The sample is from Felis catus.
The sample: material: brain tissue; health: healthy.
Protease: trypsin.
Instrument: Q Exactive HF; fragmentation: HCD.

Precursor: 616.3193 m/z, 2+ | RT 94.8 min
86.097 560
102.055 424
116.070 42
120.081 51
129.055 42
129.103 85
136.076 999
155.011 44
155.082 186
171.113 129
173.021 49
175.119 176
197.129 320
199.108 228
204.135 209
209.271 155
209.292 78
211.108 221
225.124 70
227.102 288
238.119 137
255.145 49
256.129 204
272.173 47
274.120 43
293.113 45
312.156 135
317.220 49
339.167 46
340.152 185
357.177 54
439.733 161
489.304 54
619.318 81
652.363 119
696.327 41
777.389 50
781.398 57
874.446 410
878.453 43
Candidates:
1) (-17.03)-QLEPEYTALGK (prob. 99%)
Mods: cyclisation to pyroglutamate on the N-terminus; Molecular formula: C56H86N12O19; Theoretical neutral mass: 1230.6132 Da; Cleavages seen: 7 of 10; Species: Felis catus; Neutral mass: 1230.624 Da
Matched peaks: 204.14 y2, 317.22 y3, 489.30 y5, 652.36 y6, 781.40 y7, 878.45 y8, 439.73 y8(2+), 225.12 b2, 129.10 y1-18, 197.13 a2, 171.11 LG internal, 199.11 EP-28 internal, 227.10 EP internal, 293.11 EY internal, 86.10 imm(L/I), 102.06 imm(E), 136.08 imm(Y)